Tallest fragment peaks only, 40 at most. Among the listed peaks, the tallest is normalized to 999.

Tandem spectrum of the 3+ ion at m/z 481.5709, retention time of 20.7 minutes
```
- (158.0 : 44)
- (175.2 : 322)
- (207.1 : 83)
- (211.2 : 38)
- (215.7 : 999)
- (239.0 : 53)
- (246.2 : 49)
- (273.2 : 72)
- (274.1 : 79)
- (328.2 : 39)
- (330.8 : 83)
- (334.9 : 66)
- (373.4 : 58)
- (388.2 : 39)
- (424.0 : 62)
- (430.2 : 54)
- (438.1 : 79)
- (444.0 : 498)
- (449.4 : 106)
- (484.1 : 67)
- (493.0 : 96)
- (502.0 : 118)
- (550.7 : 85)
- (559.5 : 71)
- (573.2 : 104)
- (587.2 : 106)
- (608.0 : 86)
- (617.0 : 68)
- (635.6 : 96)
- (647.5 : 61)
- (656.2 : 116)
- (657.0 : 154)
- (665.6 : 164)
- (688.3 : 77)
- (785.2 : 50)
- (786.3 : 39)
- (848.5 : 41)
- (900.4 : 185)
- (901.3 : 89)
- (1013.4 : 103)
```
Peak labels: 158.0 (y1-NH3), 175.2 (y1), 211.2 (b2), 215.7 (y3++), 273.2 (y4++), 330.8 (y5++), 373.4 (y9+++), 388.2 (y6++), 430.2 (y3), 444.0 (y11+++), 493.0 (y8-H2O++ or y8-NH3++), 502.0 (y8++), 550.7 (y9-H2O++ or y9-NH3++), 559.5 (y9++), 608.0 (y10-H2O++), 617.0 (y10++), 656.2 (y11-H2O++), 665.6 (y11++), 1013.4 (b9)
First choice: LPDDARDDDVRR
Estimated confidence: 99%
Modified residues: none | Error: -0.1 ppm | Share of listed intensity explained: 65% | Backbone bonds with an ion: 9 of 11 | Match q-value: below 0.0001 | From protein: Acyl-CoA dehydrogenase FadE36 (fadE36, I7FMQ8) | Organism: Mycolicibacterium smegmatis | Measured neutral mass: 1441.691 Da | Order not fixed by the main ion series: A5-R6, V10-R11

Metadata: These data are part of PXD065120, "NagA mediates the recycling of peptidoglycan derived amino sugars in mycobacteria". The origin of the sample is Mycolicibacterium smegmatis. Sample details: material: whole cells; medium: Middlebrook 7H9; time: mid-exponential phase (OD600 0.8); genotype: nagA deletion mutant. Proteins were proteolysed with trypsin. Spectra from Orbitrap Fusion. MS2 resolution: low (0.5 m/z tolerance).